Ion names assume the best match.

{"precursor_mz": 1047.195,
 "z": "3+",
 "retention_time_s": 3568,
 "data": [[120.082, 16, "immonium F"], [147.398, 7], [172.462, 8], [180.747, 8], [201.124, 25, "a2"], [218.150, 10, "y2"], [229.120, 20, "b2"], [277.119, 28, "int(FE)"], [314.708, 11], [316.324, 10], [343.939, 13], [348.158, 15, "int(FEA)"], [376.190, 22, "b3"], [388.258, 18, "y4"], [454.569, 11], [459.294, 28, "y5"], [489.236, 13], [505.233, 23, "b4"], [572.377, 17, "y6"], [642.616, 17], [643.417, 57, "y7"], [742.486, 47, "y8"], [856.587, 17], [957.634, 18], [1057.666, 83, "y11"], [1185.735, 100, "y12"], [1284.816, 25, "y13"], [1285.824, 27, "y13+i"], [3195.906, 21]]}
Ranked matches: {"DIFEANDLFENGNM(ox)TQVQTTLVALAGLAK": "probable, 90%"}
PTMs: oxidation on M14 | Elemental formula: C137H219N35O47S | Calculated monoisotopic mass: 3138.5543 Da | Bonds covered: 12 of 28 | Source protein: Calponin-3 (CNN3, Q15417) | Position in protein: 102-130 | Protein's organism: Homo sapiens

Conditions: Origin (species): Homo sapiens. Peptide fragmentation: HCD.